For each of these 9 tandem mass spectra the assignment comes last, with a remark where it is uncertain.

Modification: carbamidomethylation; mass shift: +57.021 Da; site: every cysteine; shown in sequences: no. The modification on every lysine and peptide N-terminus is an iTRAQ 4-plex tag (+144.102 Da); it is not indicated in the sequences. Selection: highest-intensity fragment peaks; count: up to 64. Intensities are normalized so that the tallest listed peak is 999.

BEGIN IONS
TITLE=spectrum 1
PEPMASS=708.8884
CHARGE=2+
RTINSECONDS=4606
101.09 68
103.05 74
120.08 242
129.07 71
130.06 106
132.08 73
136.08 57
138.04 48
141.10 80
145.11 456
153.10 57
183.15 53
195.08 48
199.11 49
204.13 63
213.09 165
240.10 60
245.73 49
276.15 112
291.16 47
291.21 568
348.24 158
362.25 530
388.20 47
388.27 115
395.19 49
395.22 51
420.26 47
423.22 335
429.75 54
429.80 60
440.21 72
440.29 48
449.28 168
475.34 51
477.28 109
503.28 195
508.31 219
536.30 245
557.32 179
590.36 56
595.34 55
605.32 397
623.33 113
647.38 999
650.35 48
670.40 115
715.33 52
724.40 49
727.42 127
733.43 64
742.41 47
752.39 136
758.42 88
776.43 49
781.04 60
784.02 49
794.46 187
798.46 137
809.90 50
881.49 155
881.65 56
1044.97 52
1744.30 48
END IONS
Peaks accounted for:
y1 +K	291.21
y2 +A	362.25
y3 +D	477.28
y4 +L	590.36
y5 +H	727.42
y7 +PG	881.49
imm Y	136.08
intact tag	145.11
Top hit: DYLPGHLDAK
ID confidence: 90%

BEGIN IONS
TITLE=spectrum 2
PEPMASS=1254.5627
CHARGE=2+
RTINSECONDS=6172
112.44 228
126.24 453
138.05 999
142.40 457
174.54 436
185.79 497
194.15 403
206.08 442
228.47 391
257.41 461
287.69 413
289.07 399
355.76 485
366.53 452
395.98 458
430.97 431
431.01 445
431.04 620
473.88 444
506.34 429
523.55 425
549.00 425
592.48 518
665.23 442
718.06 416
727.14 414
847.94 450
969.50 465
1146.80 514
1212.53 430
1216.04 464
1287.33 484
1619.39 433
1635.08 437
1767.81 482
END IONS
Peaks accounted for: nothing assigned
Top hit: no confident match

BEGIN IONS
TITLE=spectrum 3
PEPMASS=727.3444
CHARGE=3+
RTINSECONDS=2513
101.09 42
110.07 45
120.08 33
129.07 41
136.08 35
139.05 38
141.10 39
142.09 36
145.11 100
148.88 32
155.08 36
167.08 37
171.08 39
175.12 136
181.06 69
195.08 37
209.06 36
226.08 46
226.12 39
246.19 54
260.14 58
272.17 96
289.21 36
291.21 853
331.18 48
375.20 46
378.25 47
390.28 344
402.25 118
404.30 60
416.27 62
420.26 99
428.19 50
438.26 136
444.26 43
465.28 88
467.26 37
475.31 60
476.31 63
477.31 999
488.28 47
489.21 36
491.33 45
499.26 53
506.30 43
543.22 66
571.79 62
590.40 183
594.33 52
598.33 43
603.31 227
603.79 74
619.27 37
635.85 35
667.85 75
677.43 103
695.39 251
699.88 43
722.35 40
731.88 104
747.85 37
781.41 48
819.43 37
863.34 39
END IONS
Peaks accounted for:
y1 +K	291.21
y2 +E	420.26
y6++	467.26
y11++	747.85
b1 +D	260.14
b2 +A	331.18
b3 +I	444.26
y2-H2O	402.25
a3	416.27
intact tag	145.11
Top hit: DAINQGMDEELERDEK
ID confidence: 70%
Other contenders: another sequence or form (confidence 30%)

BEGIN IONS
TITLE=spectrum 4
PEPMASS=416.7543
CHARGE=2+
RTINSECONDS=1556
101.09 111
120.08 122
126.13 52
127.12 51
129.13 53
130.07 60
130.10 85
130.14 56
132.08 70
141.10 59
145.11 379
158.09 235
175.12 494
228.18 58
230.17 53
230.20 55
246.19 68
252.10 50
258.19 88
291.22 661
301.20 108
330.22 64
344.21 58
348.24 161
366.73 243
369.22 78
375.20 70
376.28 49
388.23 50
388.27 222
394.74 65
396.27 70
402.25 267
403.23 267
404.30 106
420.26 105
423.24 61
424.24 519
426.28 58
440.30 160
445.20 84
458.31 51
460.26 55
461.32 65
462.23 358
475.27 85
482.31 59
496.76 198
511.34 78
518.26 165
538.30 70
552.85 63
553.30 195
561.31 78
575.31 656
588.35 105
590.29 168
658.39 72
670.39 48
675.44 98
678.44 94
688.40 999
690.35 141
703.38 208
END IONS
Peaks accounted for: nothing assigned
Top hit: unknown

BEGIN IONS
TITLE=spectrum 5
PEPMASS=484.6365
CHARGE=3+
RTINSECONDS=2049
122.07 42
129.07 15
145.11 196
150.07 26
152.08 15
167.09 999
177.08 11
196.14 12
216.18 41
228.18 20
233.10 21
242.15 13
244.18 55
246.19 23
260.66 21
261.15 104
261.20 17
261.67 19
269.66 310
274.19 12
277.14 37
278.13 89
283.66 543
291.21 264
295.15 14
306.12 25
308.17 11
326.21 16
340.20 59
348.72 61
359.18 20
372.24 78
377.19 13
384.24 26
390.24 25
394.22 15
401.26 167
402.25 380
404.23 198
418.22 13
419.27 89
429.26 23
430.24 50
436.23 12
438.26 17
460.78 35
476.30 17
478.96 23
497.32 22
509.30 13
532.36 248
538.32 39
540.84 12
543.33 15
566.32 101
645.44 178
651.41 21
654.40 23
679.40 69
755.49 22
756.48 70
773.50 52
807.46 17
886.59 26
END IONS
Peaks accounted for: nothing assigned
Top hit: no confident match

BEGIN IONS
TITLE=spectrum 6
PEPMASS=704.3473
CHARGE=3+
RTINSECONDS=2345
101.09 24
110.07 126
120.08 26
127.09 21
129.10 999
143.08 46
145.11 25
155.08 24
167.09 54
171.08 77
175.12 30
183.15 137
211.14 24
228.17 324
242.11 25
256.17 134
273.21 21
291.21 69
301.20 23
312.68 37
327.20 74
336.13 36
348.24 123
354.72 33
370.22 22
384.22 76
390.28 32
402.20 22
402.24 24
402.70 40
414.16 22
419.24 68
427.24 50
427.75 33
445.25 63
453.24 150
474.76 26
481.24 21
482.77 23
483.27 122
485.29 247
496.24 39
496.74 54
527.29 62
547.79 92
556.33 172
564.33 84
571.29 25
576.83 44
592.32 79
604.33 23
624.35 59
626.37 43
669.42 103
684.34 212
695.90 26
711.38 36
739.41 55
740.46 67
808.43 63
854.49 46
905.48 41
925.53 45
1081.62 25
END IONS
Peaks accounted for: nothing assigned
Top hit: not identified

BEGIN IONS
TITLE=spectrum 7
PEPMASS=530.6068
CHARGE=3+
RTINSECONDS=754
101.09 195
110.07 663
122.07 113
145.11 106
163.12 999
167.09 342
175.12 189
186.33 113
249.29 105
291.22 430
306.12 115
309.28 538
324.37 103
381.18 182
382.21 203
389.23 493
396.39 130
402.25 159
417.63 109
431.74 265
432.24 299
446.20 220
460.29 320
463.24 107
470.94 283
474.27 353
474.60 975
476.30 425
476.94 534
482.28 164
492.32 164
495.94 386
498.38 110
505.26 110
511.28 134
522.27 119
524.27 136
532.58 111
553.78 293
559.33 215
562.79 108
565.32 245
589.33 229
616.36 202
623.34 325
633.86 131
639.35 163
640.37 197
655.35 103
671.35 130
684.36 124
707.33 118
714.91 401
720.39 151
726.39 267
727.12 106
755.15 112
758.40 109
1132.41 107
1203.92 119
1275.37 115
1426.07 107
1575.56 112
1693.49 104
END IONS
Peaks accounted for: nothing assigned
Top hit: unknown

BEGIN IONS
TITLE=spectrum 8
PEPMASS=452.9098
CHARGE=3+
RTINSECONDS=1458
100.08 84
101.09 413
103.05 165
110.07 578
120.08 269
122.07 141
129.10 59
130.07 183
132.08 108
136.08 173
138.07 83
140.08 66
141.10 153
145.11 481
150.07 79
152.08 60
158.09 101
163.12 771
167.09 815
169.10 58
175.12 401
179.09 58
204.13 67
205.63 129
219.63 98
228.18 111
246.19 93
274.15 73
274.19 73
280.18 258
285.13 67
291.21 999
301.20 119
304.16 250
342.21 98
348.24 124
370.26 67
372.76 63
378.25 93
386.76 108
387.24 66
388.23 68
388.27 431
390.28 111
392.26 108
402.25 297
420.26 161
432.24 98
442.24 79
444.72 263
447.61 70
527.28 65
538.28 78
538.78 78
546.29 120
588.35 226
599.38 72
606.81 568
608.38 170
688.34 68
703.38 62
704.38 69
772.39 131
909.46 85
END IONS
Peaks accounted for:
y1 +R	175.12
y2 +E	304.16
y4 +LE	546.29
y6 +PE	772.39
y8++ +FR	538.28
b7++	527.28
y1-NH3	158.09
imm H	110.07
imm F	120.08
intact tag	145.11
y8++ isotope	538.78
Top hit: HFRPELEER
ID confidence: 80%
Other contenders: another sequence or form (confidence 20%)

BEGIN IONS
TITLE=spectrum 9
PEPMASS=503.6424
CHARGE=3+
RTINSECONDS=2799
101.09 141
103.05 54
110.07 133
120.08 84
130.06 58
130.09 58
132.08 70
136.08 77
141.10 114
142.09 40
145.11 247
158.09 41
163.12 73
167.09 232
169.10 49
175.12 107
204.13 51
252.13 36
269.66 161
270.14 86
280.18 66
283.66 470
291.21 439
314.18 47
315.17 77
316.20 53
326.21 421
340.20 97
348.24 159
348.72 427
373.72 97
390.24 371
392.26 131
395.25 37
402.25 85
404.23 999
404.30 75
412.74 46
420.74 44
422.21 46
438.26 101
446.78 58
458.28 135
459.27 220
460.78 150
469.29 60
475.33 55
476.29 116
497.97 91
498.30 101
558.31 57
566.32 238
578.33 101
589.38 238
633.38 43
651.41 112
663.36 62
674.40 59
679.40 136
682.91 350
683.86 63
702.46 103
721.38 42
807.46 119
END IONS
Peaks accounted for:
y1 +R	175.12
y7	807.46
y7++	404.23
y8++ +I	460.78
b3 +ALF	476.29
b4 +L	589.38
b5 +I	702.46
y1-NH3	158.09
b3-H2O	458.28
parent-NH3+++	497.97
imm F	120.08
intact tag	145.11
parent-NH3+++ isotope	498.30
Top hit: ALFLIPRNPAPR
ID confidence: 25%
Other contenders: another sequence or form (confidence 75%)

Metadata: The specimen is from Homo sapiens. Experimental condition: material: brain vessel tissue; groups in itraq mix: control and three intracranial aneurysm subgroups (pooled). Peptides were produced with trypsin as the protease. Instrument: LTQ Orbitrap, HCD.